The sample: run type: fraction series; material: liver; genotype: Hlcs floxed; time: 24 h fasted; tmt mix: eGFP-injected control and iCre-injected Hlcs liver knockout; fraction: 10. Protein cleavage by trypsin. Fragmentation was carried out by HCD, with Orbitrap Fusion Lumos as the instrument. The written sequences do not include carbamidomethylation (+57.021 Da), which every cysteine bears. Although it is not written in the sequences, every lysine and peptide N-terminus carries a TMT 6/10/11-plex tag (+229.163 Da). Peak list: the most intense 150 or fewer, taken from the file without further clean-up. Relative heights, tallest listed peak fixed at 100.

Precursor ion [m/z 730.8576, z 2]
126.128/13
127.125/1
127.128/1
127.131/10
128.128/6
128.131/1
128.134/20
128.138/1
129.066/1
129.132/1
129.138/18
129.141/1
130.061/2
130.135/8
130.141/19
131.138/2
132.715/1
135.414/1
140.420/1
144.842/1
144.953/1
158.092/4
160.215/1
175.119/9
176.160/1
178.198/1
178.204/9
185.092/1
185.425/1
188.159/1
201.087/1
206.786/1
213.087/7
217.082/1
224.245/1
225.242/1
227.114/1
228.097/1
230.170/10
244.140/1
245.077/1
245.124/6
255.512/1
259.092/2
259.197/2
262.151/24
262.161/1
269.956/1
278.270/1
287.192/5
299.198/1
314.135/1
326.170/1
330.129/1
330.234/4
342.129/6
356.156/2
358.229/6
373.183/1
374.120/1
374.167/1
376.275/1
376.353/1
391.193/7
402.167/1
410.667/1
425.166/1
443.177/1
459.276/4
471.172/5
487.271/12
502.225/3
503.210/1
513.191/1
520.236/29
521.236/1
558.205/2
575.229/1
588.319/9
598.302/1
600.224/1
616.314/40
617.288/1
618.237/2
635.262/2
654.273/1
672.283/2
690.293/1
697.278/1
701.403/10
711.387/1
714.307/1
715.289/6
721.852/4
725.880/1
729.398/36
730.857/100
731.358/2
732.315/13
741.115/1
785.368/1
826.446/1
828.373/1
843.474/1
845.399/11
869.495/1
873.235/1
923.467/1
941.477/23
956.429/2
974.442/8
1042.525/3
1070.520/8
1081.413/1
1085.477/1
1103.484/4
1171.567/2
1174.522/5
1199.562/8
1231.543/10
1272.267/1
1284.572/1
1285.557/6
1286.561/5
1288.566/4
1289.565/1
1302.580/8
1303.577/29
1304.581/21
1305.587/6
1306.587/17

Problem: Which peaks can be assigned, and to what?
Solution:
175.12  y1 +R
262.15  y2 +S
391.19  y3 +E
520.24  y4 +E
635.26  y5 +D
845.40  y7 +LP
974.44  y8 +E
1103.48  y9 +E
1174.52  y10 +A
287.19  b1 +G
358.23  b2 +A
487.27  b3 +E
616.31  b4 +E
826.45  b6 +LP
941.48  b7 +D
1070.52  b8 +E
1199.56  b9 +E
158.09  y1-NH3
244.14  y2-H2O
245.12  y2-NH3
373.18  y3-H2O
374.17  y3-NH3
502.23  y4-H2O
503.21  y4-NH3
618.24  y5-NH3
714.31  y6-H2O
715.29  y6-NH3
828.37  y7-NH3
956.43  y8-H2O
1085.48  y9-H2O
598.30  b4-H2O
711.39  b5-H2O
923.47  b7-H2O
259.20  a1
330.23  a2
459.28  a3
588.32  a4
1042.53  a8
1171.57  a9
721.85  precursor-H2O 2+
730.86  precursor 2+
185.09  internal PD-CO
201.09  internal AE
213.09  internal PD
217.08  internal ES
245.08  internal DE
259.09  internal EE
326.17  internal LPD
330.13  internal AEE
342.13  internal PDE
374.12  internal DEE
471.17  internal PDEE
558.21  internal PDEES
230.17  tag ion
126.13  reporter ion
127.13  reporter ion
127.13  reporter ion
127.13  reporter ion
128.13  reporter ion
128.13  reporter ion
128.13  reporter ion
128.14  reporter ion
129.13  reporter ion
129.14  reporter ion
129.14  reporter ion
130.14  reporter ion
130.14  reporter ion
131.14  reporter ion
521.24  y4 13C
731.36  precursor 2+ 13C

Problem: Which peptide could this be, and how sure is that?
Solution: GAEELPDEESR (prob. 99%)

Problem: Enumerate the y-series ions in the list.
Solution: y1, y2, y3, y4, y5, y7, y8, y9 and y10.

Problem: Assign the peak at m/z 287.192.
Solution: mz=287.192; ion=b1; description=the first residue (G), charge 1+

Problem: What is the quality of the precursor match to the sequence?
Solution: Taking 730.8570 as the calculated m/z, the error equals +0.9 ppm.